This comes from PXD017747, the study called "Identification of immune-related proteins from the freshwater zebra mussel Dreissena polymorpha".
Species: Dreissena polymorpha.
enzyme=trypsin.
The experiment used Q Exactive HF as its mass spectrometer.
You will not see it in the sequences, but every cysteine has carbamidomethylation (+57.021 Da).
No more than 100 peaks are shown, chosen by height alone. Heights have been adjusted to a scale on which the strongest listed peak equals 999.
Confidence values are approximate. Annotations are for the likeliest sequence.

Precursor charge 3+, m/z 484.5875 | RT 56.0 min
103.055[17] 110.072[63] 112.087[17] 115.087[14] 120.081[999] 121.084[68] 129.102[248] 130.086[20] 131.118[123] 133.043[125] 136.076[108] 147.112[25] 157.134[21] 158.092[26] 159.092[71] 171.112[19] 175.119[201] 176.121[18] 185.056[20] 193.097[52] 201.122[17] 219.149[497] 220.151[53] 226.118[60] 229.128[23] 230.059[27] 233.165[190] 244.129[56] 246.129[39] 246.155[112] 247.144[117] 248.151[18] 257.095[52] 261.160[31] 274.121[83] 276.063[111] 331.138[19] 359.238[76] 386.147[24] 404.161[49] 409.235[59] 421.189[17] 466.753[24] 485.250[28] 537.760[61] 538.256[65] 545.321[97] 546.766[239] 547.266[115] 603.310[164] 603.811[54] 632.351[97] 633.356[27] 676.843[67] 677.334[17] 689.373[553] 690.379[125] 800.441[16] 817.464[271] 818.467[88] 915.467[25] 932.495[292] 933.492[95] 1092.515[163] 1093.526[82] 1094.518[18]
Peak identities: {"175.12": "y1+", "246.16": "y2+", "359.24": "y3+", "545.32": "y4+", "632.35": "y5+", "689.37": "y6+", "817.46": "y7+", "409.24": "y7++", "932.50": "y8+", "466.75": "y8++", "1092.52": "y9+", "546.77": "y9++", "603.31": "y10++", "676.84": "y11++", "247.14": "b2+", "158.09": "y1-NH3+", "229.13": "y2-NH3+", "800.44": "y7-NH3+", "915.47": "y8-NH3+", "537.76": "y9-H2O++", "538.26": "b9-H2O++", "219.15": "a2+", "233.17": "int FL-CO", "244.13": "int DK", "246.13": "int LC-CO", "261.16": "int FL", "274.12": "int LC", "276.06": "int CD", "331.14": "int GSW", "404.16": "int CDK", "421.19": "int FLC", "112.09": "imm R-NH3", "120.08": "imm F", "133.04": "imm C(cam)", "159.09": "imm W", "121.08": "imm F iso1", "176.12": "y1+ iso1", "220.15": "a2+ iso1", "547.27": "y9++ iso1", "603.81": "y10++ iso1", "633.36": "y5+ iso1", "690.38": "y6+ iso1", "818.47": "y7+ iso1", "933.49": "y8+ iso1", "1093.53": "y9+ iso1"}
Putative IDs:
#1 VFLCDKGSWIAR | 99%
Molecular formula: C66H102N18O17S
Monoisotopic mass: 1450.7391 Da
Error: +1.1 ppm
Bond coverage: 11 of 11
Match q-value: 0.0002
Order not shown by the fragments: none